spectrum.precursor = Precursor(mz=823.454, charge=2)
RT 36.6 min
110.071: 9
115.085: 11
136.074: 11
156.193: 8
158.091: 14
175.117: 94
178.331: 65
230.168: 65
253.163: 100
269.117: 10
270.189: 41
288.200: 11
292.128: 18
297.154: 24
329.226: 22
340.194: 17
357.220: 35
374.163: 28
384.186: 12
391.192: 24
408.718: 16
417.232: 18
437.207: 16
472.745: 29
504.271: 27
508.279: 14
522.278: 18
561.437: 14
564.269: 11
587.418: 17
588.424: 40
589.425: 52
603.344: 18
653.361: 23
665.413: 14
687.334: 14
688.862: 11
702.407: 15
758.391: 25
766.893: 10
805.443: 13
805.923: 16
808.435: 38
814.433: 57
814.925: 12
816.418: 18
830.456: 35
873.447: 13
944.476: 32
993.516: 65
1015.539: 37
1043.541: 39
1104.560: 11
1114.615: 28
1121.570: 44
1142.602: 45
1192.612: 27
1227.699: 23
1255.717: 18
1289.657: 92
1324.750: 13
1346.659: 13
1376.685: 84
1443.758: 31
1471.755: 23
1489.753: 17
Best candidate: LRSPAQYQVVLSER, very high
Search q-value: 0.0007
Protein: Nicotinate phosphoribosyltransferase (NAPRT, Q6XQN6)
Organism: Homo sapiens
Precursor neutral mass: 1644.893 Da
Residues whose order the peaks leave open: S12-E13
Matched peaks:
- 175.117: y1
- 391.192: y3
- 504.271: y4
- 603.344: y5
- 702.407: y6
- 830.456: y7
- 993.516: y8
- 1121.570: y9
- 1192.612: y10
- 1289.657: y11
- 1376.685: y12
- 688.862: y12++
- 766.893: y13++
- 270.189: b2
- 357.220: b3
- 653.361: b6
- 816.418: b7
- 408.718: b7++
- 944.476: b8
- 472.745: b8++
- 1043.541: b9
- 522.278: b9++
- 1142.602: b10
- 1255.717: b11
- 1471.755: b13
- 158.091: y1-NH3
- 374.163: y3-NH3
- 1104.560: y9-NH3
- 758.391: y13-NH3++
- 253.163: b2-NH3
- 340.194: b3-NH3
- 508.279: b5-NH3
- 329.226: a3
- 1227.699: a11
- 814.433: precursor-H2O++
- 814.925: precursor-NH3++
- 297.154: int PAQ
- 384.186: int SPAQ
- 687.334: int PAQYQV
- 136.074: imm(Y)

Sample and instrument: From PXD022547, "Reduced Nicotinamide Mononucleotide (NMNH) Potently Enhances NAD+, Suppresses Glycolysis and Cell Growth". Sample source (organism): Homo sapiens. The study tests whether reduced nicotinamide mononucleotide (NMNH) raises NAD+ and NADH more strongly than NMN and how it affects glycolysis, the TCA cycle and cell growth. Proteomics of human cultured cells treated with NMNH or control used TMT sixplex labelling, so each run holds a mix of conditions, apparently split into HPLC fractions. Conditions of this sample: material: cultured cells. The sample was digested using trypsin. The peptide ions were fragmented by HCD; the mass spectrometer was Orbitrap Fusion Lumos.